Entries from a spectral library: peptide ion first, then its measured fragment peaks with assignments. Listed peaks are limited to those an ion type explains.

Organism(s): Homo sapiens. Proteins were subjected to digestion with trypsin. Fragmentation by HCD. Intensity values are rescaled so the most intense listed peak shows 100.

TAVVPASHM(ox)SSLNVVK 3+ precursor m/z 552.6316
104.053|5 "Imm-M" / 110.071|6 "Imm-H" / 129.102|17 "y1-18" / 130.087|8 "y1-17" / 143.119|5 "int AV-28"
145.097|78 "a2" / 147.113|16 "y1" / 169.097|5 "int PA" / 171.113|7 "int AV" / 171.149|21 "int VV-28"
173.092|86 "b2" / 173.128|13 "y3^2" / 199.144|8 "int VV" / 201.123|8 "int SL" / 246.182|15 "y2"
272.161|47 "b3" / 393.188|5 "int PASH" / 559.287|11 "y10^2" / 594.805|5 "y11^2" / 611.334|30 "y12-64^2"
634.823|5 "y12-17^2" / 643.332|100 "y12^2" / 660.870|9 "y13-64^2" / 692.870|27 "y13^2" / 742.402|7 "y14^2"
746.443|6 "y7"
Certainty: very strong, 99%

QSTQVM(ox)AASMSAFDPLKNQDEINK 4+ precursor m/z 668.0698
101.072|13 "a1" / 104.053|39 "Imm-M" / 120.081|30 "Imm-F" / 129.102|46 "y1-18" / 143.081|20 "int AA"
147.113|16 "y1" / 159.077|15 "int AS" / 191.085|27 "int M(ox)A-28" / 212.103|14 "int TQ-18" / 219.080|23 "int M(ox)A"
230.114|15 "int TQ" / 244.129|11 "y2-17" / 261.156|48 "y2" / 263.102|10 "int FD" / 290.118|10 "int M(ox)AA"
339.240|11 "int PLK" / 374.239|12 "y3" / 427.194|14 "b4-18" / 428.177|12 "b4-17" / 445.203|18 "b4"
503.283|17 "y4" / 526.262|23 "b5-18" / 527.250|23 "b5-17" / 544.273|46 "b5" / 599.825|79 "y10^2"
657.341|19 "y11^2" / 673.293|14 "b6-18" / 674.286|13 "b6-17" / 691.306|27 "b6" / 730.874|41 "y12^2"
762.345|29 "b7" / 766.392|37 "y13^2" / 809.908|100 "y14^2" / 860.410|26 "y7" / 875.431|32 "y15^2"
902.408|18 "b9-18" / 918.944|92 "y16^2" / 954.461|22 "y17^2" / 980.978|10 "y18-18^2" / 988.507|12 "y8"
989.980|24 "y18^2" / 1198.639|38 "y10"
Certainty: very strong, 98%

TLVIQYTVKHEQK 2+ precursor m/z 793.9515
129.103|6 "y1-18" / 185.166|9 "int LV-28" / 187.145|50 "a2" / 213.161|7 "int LV" / 215.140|100 "b2"
242.151|9 "int IQ" / 257.162|6 "y2-18" / 258.146|10 "y2-17" / 267.110|3 "int HE" / 275.173|11 "y2"
314.209|73 "b3" / 341.220|6 "int VIQ" / 386.206|9 "y3-18" / 399.299|4 "a4" / 404.217|6 "y3"
427.294|11 "b4" / 523.265|5 "y4-18" / 541.276|39 "y4" / 555.354|5 "b5" / 571.805|5 "y9-18^2"
572.299|9 "y9-17^2" / 580.813|8 "y9^2" / 628.844|4 "y10-17^2" / 637.352|22 "y10^2" / 669.372|21 "y5"
678.378|5 "y11-17^2" / 686.887|20 "y11^2" / 687.388|22 "y11^2+i" / 718.420|4 "b6" / 720.899|6 "b12^2"
768.442|12 "y6" / 784.949|7 "precursor-18^2" / 785.446|16 "precursor-17^2" / 869.491|30 "y7" / 1015.520|7 "y8-17"
1032.552|45 "y8" / 1142.594|5 "y9-18" / 1143.587|23 "y9-17" / 1160.613|33 "y9" / 1165.675|7 "b10-18"
1273.700|32 "y10" / 1312.734|7 "b11" / 1372.755|9 "y11" / 1373.764|10 "y11+i"
Certainty: very strong, 99%